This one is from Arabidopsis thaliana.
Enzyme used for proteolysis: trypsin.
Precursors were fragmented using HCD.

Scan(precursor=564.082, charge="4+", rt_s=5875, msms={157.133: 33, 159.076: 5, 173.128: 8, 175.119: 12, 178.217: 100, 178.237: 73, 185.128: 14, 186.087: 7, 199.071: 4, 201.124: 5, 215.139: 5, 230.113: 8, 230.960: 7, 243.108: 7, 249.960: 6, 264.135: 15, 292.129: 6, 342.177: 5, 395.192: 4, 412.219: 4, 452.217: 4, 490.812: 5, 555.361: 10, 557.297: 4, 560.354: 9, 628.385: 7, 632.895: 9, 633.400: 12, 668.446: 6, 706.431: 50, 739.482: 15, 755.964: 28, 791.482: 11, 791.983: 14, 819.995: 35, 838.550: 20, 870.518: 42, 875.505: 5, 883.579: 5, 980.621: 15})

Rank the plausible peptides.
ALESLTGAVFQRPPLISAVKR, very strong

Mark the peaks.
* 706.43 = y12²⁺
* 870.52 = y16²⁺
* 820.00 = y15²⁺
* 157.13 = a2
* 755.96 = y13²⁺
* 980.62 = y9
* 791.98 = y14²⁺ iso1
* 185.13 = b2
* 633.40 = y11²⁺ iso1
* 175.12 = y1
* 791.48 = y14²⁺
* 560.35 = y5
* 632.90 = y11²⁺
* 173.13 = int SL-CO
* 230.11 = int TGA
* 883.58 = y8
* 215.14 = int LT
* 159.08 = int TG
* 490.81 = y9²⁺
* 201.12 = int SL

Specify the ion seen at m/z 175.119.
m/z 175.119 is due to y1, that is, the last residue (R), charge 1+.

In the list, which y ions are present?
y1, y5, y8, y9, y11, y12, y13, y14, y15 and y16.